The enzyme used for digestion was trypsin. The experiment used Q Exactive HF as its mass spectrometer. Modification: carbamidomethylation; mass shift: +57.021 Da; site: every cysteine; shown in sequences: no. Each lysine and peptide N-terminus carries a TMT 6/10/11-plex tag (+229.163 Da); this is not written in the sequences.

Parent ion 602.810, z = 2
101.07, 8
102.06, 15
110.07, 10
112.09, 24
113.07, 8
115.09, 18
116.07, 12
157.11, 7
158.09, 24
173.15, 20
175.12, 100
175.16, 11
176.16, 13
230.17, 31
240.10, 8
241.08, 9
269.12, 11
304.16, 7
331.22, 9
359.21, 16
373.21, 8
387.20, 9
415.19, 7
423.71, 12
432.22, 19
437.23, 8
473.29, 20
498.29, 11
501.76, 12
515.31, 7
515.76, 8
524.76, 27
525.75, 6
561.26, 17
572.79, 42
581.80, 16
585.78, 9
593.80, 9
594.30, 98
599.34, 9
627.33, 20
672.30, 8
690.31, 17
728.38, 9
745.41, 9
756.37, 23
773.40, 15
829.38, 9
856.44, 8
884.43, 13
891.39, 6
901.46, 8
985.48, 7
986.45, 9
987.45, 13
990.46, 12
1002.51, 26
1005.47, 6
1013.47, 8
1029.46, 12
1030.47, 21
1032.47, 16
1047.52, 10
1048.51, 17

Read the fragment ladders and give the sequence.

Precursor: m/z 602.810; charge: 2+; neutral mass: 1203.605 Da.

Here is the y series, read from the C-terminus and starting from water plus a proton (19.018):
y1 175.12: +156.10 = R
y2 304.16: +129.04 = E
y3 432.22: +128.06 = Q
y4 561.26: +129.04 = E
y5 690.31: +129.05 = E
Delta mass, final y ion to intact peptide (MH+): 514.30 = possibly E + R, or V + W, after taking off the terminal +229.16

Starting from a proton (1.007), the b series reads from the N-terminus:
b1 359.21: +358.20 = E with the terminal +229.16
b2 515.31: +156.10 = R
b4 773.40: +258.09 = a gap consistent with E + E
b5 901.46: +128.06 = Q
End of the b ladder to MH+ - H2O: 285.14 = possibly E + R, or V + W

Result: EREEQER, 1203.605 Da (calculated).

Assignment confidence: 0.99
Fragment assignments:
175.12  y(1)
304.16  y(2)
432.22  y(3)
561.26  y(4)
690.31  y(5)
423.71  y(6)^2
359.21  b(1)
515.31  b(2)
773.40  b(4)
387.20  b(4)^2
901.46  b(5)
515.76  b(6)^2
157.11  y(1)-18
158.09  y(1)-17
415.19  y(3)-17
672.30  y(5)-18
829.38  y(6)-17
498.29  b(2)-17
627.33  b(3)-17
756.37  b(4)-17
884.43  b(5)-17
1013.47  b(6)-17
331.22  a(1)
745.41  a(4)
593.80  precursor-18^2
594.30  precursor-17^2
101.07  imm(Q)
102.06  imm(E)
112.09  imm(R-17)
230.17  whole tag